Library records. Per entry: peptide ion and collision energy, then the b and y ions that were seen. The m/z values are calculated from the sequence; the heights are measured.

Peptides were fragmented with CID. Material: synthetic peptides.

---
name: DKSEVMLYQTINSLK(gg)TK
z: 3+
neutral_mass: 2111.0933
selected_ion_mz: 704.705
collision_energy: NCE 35
masses: [230.606, 244.129, 248.160, 402.202, 459.274, 460.204, 483.734, 490.298, 509.798, 547.763, 559.272, 573.828, 598.287, 603.382, 654.829, 655.359, 690.414, 711.850, 755.366, 777.421, 803.397, 804.457, 811.908, 826.956, 891.477, 917.541, 932.977, 934.993, 966.460, 983.501, 1018.589, 1094.519, 1146.648, 1195.566, 1308.650, 1309.711]
heights: [1, 3, 6, 3, 5, 4, 3, 23, 6, 4, 14, 6, 16, 15, 3, 13, 38, 1, 6, 5, 34, 100, 2, 6, 2, 21, 13, 16, 17, 9, 18, 8, 5, 8, 2, 3]
annotation: ["b4²⁺", "b2", "y2", "b7²⁺", "y7²⁺", "b4", "b8²⁺", "y3", "y8²⁺", "b9²⁺", "b5", "y9²⁺", "b10²⁺", "y4", "b11²⁺", "y10²⁺", "y5", "b12²⁺", "b13²⁺", "y12²⁺", "b7", "y6", "b14²⁺", "y13²⁺", "y14²⁺", "y7", "b15²⁺", "y15²⁺", "b8", "b16²⁺", "y8", "b9", "y9", "b10", "b11", "y10"]

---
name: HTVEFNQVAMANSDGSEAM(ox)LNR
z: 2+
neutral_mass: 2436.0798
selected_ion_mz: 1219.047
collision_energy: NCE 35
masses: [402.246, 467.225, 549.281, 605.262, 614.293, 620.318, 671.814, 715.330, 728.336, 749.361, 772.844, 791.353, 801.354, 836.393, 844.870, 855.383, 856.395, 893.415, 909.392, 955.463, 985.938, 1008.441, 1018.428, 1026.500, 1050.460, 1095.474, 1099.994, 1131.991, 1150.518, 1157.541, 1209.516, 1228.578, 1280.554, 1342.621, 1411.594, 1429.653, 1482.631, 1544.680, 1581.700, 1601.701, 1688.733, 1709.758, 1817.776, 1823.801, 1970.870]
heights: [4, 5, 5, 2, 6, 12, 2, 4, 9, 6, 5, 4, 1, 11, 2, 1, 15, 100, 5, 37, 5, 22, 2, 40, 5, 30, 4, 4, 4, 44, 43, 19, 51, 10, 43, 9, 63, 58, 22, 2, 6, 7, 7, 10, 5]
annotation: ["y3", "b4", "y4", "y11²⁺", "b5", "y5", "b12²⁺", "b13²⁺", "b6", "y6", "b14²⁺", "y15²⁺", "b15²⁺", "y7", "b16²⁺", "y16²⁺", "b7", "y8", "b17²⁺", "b8", "y18²⁺", "y9", "b19²⁺", "b9", "y19²⁺", "y10", "y20²⁺", "b21²⁺", "y21²⁺", "b10", "y11", "b11", "y12", "b12", "y13", "b13", "y14", "b14", "y15", "b15", "b16", "y16", "b17", "y17", "y18"]

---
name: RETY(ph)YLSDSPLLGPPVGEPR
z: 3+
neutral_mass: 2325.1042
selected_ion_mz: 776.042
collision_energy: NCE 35
masses: [272.172, 327.682, 376.208, 387.199, 401.214, 404.719, 453.691, 458.236, 461.261, 497.208, 517.803, 554.721, 557.304, 566.330, 598.237, 609.846, 630.228, 646.763, 654.357, 667.359, 703.305, 710.875, 751.410, 759.847, 767.417, 788.358, 793.292, 808.431, 836.885, 906.376, 921.515, 934.945, 963.456, 970.464, 993.408, 1020.988, 1027.977, 1034.599, 1076.504, 1108.435, 1131.652, 1195.467, 1218.684, 1405.604, 1518.688, 1575.709]
heights: [8, 1, 20, 2, 1, 3, 3, 5, 4, 1, 1, 2, 2, 15, 7, 8, 3, 8, 6, 4, 31, 6, 61, 100, 13, 19, 3, 76, 2, 8, 9, 10, 3, 2, 2, 1, 38, 3, 2, 4, 3, 7, 3, 3, 1, 9]
annotation: ["y2", "y6²⁺", "y7²⁺", "b3", "y3", "y8²⁺", "b6²⁺", "y4", "y9²⁺", "b7²⁺", "y10²⁺", "b8²⁺", "y5", "y11²⁺", "b9²⁺", "y12²⁺", "b4", "b10²⁺", "y6", "y13²⁺", "b11²⁺", "y14²⁺", "y7", "b12²⁺", "y15²⁺", "b13²⁺", "b5", "y8", "b14²⁺", "b6", "y9", "b16²⁺", "b17²⁺", "y17²⁺", "b7", "y18²⁺", "b18²⁺", "y10", "b19²⁺", "b8", "y11", "b9", "y12", "b11", "b12", "b13"]

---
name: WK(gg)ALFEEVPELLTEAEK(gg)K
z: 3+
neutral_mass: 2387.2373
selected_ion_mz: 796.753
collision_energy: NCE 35
masses: [389.251, 429.224, 445.232, 466.756, 500.262, 509.753, 518.293, 523.298, 559.287, 589.330, 607.814, 613.346, 636.346, 672.335, 685.880, 718.373, 728.877, 750.401, 760.414, 785.419, 814.923, 819.421, 835.943, 888.457, 889.457, 900.464, 932.505, 935.983, 944.999, 980.517, 1000.504, 1018.499, 1045.589, 1101.586, 1117.568, 1121.573, 1174.631, 1271.684, 1343.663]
heights: [10, 5, 2, 1, 5, 7, 7, 1, 4, 16, 4, 5, 100, 6, 7, 16, 10, 2, 7, 6, 1, 33, 4, 5, 6, 2, 23, 4, 4, 23, 2, 20, 7, 2, 50, 10, 3, 31, 2]
annotation: ["y2", "b2", "b6²⁺", "y7²⁺", "b3", "b7²⁺", "y3", "y8²⁺", "b8²⁺", "y4", "b9²⁺", "b4", "y10²⁺", "b10²⁺", "y11²⁺", "y5", "b11²⁺", "y12²⁺", "b5", "b12²⁺", "y13²⁺", "y6", "b13²⁺", "y14²⁺", "b6", "b14²⁺", "y7", "b15²⁺", "y15²⁺", "y16²⁺", "b16²⁺", "b7", "y8", "y17²⁺", "b8", "b17²⁺", "y9", "y10", "b10"]

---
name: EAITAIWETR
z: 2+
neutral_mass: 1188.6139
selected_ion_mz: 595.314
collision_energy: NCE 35
masses: [175.119, 201.087, 276.167, 314.171, 352.690, 388.208, 405.209, 415.219, 438.732, 486.256, 495.274, 530.793, 591.289, 704.373, 775.410, 785.419, 876.457, 914.462, 989.541, 1015.509]
heights: [4, 10, 94, 11, 2, 1, 63, 9, 13, 35, 19, 2, 18, 100, 46, 12, 66, 9, 11, 4]
annotation: ["y1", "b2", "y2", "b3", "y5²⁺", "y6²⁺", "y3", "b4", "y7²⁺", "b5", "y8²⁺", "y9²⁺", "y4", "y5", "y6", "b7", "y7", "b8", "y8", "b9"]

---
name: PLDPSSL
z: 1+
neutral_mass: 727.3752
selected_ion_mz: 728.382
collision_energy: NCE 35
masses: [219.134, 306.166, 326.171, 403.219, 423.224, 510.256, 518.246, 597.288, 631.330]
heights: [2, 3, 27, 100, 5, 14, 42, 40, 2]
annotation: ["y2", "y3", "b3", "y4", "b4", "b5", "y5", "b6", "y6"]

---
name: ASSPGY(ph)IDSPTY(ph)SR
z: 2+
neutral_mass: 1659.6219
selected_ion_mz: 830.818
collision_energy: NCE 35
masses: [262.151, 343.161, 400.183, 505.181, 606.228, 631.231, 643.212, 659.741, 703.281, 708.268, 751.784, 756.296, 790.313, 795.300, 871.323, 905.340, 958.355, 1018.424, 1156.456, 1261.454, 1318.475, 1399.485, 1415.528, 1486.517]
heights: [3, 1, 1, 2, 1, 2, 9, 3, 33, 100, 63, 9, 34, 10, 17, 20, 6, 25, 2, 4, 3, 1, 3, 1]
annotation: ["y2", "b4", "b5", "y3", "y4", "y9²⁺", "b6", "y10²⁺", "y5", "y11²⁺", "y12²⁺", "b7", "y6", "y13²⁺", "b8", "y7", "b9", "y8", "b11", "y9", "y10", "b12", "y11", "b13"]